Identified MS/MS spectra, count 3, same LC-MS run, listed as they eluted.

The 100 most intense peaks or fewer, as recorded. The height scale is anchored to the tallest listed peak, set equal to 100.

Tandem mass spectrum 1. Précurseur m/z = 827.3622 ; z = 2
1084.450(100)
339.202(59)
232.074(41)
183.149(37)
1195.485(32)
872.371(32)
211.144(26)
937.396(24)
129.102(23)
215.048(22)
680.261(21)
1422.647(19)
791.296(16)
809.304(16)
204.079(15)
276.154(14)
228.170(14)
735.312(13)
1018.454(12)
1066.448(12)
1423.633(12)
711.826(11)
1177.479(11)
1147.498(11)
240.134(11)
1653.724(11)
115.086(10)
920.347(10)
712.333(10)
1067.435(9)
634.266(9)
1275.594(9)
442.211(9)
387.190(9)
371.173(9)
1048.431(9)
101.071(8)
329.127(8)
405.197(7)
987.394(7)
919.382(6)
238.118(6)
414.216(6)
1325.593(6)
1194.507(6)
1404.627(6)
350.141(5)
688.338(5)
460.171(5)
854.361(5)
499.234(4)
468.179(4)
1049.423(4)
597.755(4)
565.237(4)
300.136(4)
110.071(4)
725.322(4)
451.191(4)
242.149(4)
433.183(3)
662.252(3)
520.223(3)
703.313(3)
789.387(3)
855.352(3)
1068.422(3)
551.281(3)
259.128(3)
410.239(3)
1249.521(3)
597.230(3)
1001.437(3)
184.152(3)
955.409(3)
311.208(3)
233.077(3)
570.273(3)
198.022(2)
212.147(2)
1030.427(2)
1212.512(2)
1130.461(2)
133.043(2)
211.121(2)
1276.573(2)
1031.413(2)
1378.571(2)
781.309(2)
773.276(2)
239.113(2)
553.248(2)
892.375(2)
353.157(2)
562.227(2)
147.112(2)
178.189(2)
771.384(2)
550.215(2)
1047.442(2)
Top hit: AC[Carbamidomethyl]PLQPDHTNDEKE
Posterior probability: 99%
Modified residues: carbamidomethylation on C2
Assigned peaks: y2 = 276.154; y3 = 405.197; y4 = 520.223; y5 = 634.266; y6 = 735.312; y7 = 872.371; y8 = 987.394; y9 = 1084.450; y10 = 1212.512; y11 = 1325.593; y12 = 1422.647; y12++ = 711.826; b2 = 232.074; b3 = 329.127; b4 = 442.211; b5 = 570.273; b11 = 1249.521; b12 = 1378.571; y2-NH3 = 259.128; y3-H2O = 387.190; y7-H2O = 854.361; y7-NH3 = 855.352; y9-H2O = 1066.448; y10-H2O = 1194.507; y10-NH3 = 1195.485; y10-H2O++ = 597.755; y12-H2O = 1404.627; y12-NH3++ = 703.313; b5-NH3 = 553.248; a2 = 204.079; a4 = 414.216; internal PL-CO = 183.149; internal PL = 211.144; internal HT = 239.113; internal LQ = 242.149; internal PLQ = 339.202; internal HTN = 353.157; internal C[Carbamidomethyl]PL = 371.173; internal PDHT = 451.191; internal DHTN = 468.179; internal C[Carbamidomethyl]PLQ = 499.234; internal PLQPD = 551.281; internal PDHTN = 565.237; internal PDHTND = 680.261; internal PLQPDH = 688.338; immonium Q = 101.071; immonium H = 110.071; immonium C(cam) = 133.043; internal PL-CO isotope = 184.152; internal PL isotope = 212.147; b2 isotope = 233.077; y12++ isotope = 712.333

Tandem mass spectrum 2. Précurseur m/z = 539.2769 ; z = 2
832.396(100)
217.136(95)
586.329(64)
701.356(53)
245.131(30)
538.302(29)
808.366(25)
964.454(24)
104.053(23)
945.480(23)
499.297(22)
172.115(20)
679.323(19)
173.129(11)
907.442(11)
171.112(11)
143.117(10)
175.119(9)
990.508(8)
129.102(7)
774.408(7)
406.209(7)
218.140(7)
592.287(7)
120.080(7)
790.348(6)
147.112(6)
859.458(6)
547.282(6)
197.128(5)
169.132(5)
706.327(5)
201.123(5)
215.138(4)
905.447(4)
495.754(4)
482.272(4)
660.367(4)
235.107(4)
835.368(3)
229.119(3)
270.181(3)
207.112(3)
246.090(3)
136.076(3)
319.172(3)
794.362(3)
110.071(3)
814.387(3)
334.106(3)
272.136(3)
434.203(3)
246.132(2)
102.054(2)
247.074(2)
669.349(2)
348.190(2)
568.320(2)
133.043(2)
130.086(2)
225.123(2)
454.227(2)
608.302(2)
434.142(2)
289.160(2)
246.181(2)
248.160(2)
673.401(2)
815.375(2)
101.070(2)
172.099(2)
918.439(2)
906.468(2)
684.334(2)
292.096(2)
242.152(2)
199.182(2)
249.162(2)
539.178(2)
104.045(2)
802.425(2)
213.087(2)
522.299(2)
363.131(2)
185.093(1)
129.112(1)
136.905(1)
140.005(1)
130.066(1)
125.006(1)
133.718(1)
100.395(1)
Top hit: LGVESWC[Carbamidomethyl]VK
Posterior probability: 90%
Modified residues: carbamidomethylation on C7
Assigned peaks: y1 = 147.112; y2 = 246.181; y3 = 406.209; y4 = 592.287; y5 = 679.323; y6 = 808.366; y7 = 907.442; y8 = 964.454; b2 = 171.112; b3 = 270.181; y1-H2O = 129.102; y1-NH3 = 130.086; y6-H2O = 790.348; a2 = 143.117; immonium E = 102.054; immonium C(cam) = 133.043

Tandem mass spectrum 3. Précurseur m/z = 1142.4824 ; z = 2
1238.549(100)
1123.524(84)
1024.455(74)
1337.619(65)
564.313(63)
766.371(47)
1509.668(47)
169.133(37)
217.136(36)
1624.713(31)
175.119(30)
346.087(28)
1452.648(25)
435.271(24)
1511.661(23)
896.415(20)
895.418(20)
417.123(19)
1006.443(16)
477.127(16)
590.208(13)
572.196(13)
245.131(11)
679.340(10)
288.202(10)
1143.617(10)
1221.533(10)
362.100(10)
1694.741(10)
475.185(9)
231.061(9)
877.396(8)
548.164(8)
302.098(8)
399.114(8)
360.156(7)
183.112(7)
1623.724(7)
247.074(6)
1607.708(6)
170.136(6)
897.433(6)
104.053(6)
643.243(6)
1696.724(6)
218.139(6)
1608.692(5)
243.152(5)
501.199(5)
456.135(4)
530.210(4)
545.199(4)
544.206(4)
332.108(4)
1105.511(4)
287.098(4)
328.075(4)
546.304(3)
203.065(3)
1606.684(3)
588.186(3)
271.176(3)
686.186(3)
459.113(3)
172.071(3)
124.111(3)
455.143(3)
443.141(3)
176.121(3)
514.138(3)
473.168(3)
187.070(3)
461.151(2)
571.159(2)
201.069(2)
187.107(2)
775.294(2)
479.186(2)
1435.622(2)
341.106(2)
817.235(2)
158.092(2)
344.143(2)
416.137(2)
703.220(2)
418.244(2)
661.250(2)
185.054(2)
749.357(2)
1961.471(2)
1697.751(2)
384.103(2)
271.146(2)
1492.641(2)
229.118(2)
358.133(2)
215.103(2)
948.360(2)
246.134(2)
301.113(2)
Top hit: LMDDDANGDVDVEESDEFLR
Posterior probability: 99%
Modified residues: none
Assigned peaks: y1 = 175.119; y2 = 288.202; y3 = 435.271; y4 = 564.313; y5 = 679.340; y6 = 766.371; y7 = 895.418; y8 = 1024.455; y9 = 1123.524; y10 = 1238.549; y11 = 1337.619; y12 = 1452.648; y13 = 1509.668; y14 = 1623.724; y15 = 1694.741; b2 = 245.131; b3 = 360.156; b4 = 475.185; b5 = 590.208; b6 = 661.250; b7 = 775.294; y1-NH3 = 158.092; y2-NH3 = 271.176; y3-NH3 = 418.244; y4-H2O = 546.304; y7-H2O = 877.396; y8-H2O = 1006.443; y9-H2O = 1105.511; y10-NH3 = 1221.533; y12-NH3 = 1435.622; y13-NH3 = 1492.641; y14-NH3 = 1606.684; b5-H2O = 572.196; b6-H2O = 643.243; a2 = 217.136; internal NG = 172.071; internal SD-H2O = 185.054; internal DA = 187.070; internal DV-CO = 187.107; internal SD = 203.065; internal DV = 215.103; internal VE = 229.118; internal DD = 231.061; internal MD = 247.074; internal NGD = 287.098; internal DAN = 301.113; internal DDA = 302.098; internal ESD = 332.108; internal DVE = 344.143; internal DDD = 346.087; internal DANG = 358.133; internal MDD = 362.100; internal DDAN = 416.137; internal DDDA = 417.123; internal EESD = 461.151; internal MDDD = 477.127; immonium M = 104.053; y1 isotope = 176.121; a2 isotope = 218.139; b2 isotope = 246.134; y7 isotope = 896.415

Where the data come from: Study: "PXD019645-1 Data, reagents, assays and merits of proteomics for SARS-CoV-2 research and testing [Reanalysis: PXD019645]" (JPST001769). Proteins were proteolysed with trypsin. The measurements were made on Orbitrap Fusion Lumos.